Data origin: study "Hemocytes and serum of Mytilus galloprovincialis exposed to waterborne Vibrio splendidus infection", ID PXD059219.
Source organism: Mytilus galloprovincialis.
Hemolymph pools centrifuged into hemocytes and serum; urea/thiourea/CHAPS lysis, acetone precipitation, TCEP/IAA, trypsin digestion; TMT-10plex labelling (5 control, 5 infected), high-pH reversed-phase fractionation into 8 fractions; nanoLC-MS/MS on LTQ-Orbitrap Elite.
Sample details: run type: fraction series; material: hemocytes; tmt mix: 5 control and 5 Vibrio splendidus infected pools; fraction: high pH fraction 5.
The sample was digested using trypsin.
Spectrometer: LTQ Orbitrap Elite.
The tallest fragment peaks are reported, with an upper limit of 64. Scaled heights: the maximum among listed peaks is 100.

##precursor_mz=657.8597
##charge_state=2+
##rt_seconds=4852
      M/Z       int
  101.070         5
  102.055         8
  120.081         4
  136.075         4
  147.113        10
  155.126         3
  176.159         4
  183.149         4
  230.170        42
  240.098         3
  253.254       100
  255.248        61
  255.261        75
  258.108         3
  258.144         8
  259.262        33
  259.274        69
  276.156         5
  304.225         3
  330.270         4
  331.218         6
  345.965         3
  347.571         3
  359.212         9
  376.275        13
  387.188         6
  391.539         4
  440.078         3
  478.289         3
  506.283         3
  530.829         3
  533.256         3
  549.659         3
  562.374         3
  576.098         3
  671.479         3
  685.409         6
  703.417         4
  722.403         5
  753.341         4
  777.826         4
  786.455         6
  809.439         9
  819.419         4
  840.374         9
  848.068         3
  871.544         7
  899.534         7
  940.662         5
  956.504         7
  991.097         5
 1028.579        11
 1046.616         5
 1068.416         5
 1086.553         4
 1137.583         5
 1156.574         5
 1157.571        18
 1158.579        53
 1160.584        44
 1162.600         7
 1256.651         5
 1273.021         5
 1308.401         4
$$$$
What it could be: {"(+229.16)-EFSC(+57.02)SVK(+229.16)": "very likely"}
Modifications: a TMT 6/10/11-plex tag on the N-terminus, carbamidomethylation on C4 and a TMT 6/10/11-plex tag on K7
Explained intensity: 16%
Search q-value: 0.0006
Order not shown by the fragments: none
Identified fragments: whole tag 230.17, y1 376.28, b1 359.21, b5 840.37, y5 809.44, Imm-E 102.06, y6 956.50, a1 331.22, y4 722.40, Imm-F 120.08, b4 753.34, b2 506.28, a2 478.29, y3 562.37